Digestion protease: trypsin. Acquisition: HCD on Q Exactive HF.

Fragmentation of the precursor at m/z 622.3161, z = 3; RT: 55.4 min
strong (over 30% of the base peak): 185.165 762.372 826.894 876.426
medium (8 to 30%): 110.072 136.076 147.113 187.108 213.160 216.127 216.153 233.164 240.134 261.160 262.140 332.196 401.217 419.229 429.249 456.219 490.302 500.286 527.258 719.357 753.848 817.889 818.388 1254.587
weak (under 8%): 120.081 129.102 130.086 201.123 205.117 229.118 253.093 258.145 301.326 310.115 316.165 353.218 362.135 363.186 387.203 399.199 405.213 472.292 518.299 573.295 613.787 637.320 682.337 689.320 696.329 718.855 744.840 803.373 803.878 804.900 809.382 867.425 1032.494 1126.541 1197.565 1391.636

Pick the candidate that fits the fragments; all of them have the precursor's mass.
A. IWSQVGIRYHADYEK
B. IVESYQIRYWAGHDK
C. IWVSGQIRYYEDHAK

IVESYQIRYWAGHDK, choice B. b and y ion matches: 3 for A, 13 for B and 2 for C.

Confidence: 99%
Interpreted peaks:
* 110.072 = imm(H)
* 129.102 = y1-H2O
* 130.086 = y1-NH3
* 136.076 = imm(Y)
* 147.113 = y1
* 185.165 = a2
* 201.123 = int VE-CO
* 213.160 = b2
* 229.118 = int VE
* 253.093 = int HD
* 262.140 = y2
* 310.115 = int GHD
* 399.199 = y3
* 405.213 = int YQI
* 456.219 = y4
* 527.258 = y5
* 573.295 = y9++
* 637.320 = y10++
* 718.855 = y11++
* 719.357 = y11++ iso1
* 762.372 = y12++
* 817.889 = y13-H2O++
* 818.388 = y13-H2O++ iso1
* 826.894 = y13++
* 867.425 = y14-H2O++
* 876.426 = y14++
* 1032.494 = y8